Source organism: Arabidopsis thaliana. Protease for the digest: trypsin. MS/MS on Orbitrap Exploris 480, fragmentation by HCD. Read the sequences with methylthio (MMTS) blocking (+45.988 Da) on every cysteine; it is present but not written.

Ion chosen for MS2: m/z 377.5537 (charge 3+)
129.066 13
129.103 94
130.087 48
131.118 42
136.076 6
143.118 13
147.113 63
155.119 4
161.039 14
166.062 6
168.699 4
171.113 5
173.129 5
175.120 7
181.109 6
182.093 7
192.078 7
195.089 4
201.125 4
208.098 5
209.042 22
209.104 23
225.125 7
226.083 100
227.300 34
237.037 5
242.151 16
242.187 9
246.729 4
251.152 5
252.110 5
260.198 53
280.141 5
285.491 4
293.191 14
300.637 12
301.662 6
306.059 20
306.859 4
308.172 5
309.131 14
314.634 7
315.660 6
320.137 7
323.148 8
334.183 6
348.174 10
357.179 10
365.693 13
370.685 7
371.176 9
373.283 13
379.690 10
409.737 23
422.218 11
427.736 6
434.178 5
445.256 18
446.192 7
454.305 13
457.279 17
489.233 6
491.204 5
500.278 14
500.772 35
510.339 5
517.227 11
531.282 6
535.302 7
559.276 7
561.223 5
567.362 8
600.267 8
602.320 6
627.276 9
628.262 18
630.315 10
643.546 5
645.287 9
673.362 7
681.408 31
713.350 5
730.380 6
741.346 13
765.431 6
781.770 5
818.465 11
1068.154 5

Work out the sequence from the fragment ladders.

Neutral precursor mass: 1129.639 Da, from m/z 377.5537 at charge 3+.

y ions in order from the C-terminus, measured from water plus a proton (19.018):
y1 147.113: +128.095 = K
y2 260.198: +113.085 = L/I
y3 373.283: +113.085 = L/I
y4 510.339: +137.056 = H
y5 567.362: +57.023 = G
y6 681.408: +114.046 = N
y7 818.465: +137.057 = H
Taking the last y ion from MH+ leaves 312.18 = an unresolved gap

Sequence with mass gaps: [312.18]HNGHLLK. L stands for leucine or isoleucine, which have the same mass.

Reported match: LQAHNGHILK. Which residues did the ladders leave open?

312.18 Da is LQA, whose residues add up to 312.180.
Its calculated mass is 1129.636 Da, and the precursor gives 1129.639.

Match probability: 0.99
Marked peaks: y1-H2O at 129.103, y1-NH3 at 130.087, y1 at 147.113, b2-NH3 at 225.125, b2 at 242.151, y2-H2O at 242.187, y2 at 260.198, internal GHI at 308.172, internal HNG at 309.131, internal AHN at 323.148, b7-H2O++ at 370.685, b7-NH3++ at 371.176, y3 at 373.283, b7++ at 379.690, y7++ at 409.737, internal NGHI at 422.218, y8++ at 445.256, internal HNGH at 446.192, y9-NH3++ at 500.772, y4 at 510.339, y5 at 567.362, y6 at 681.408, b7-NH3 at 741.346, y7 at 818.465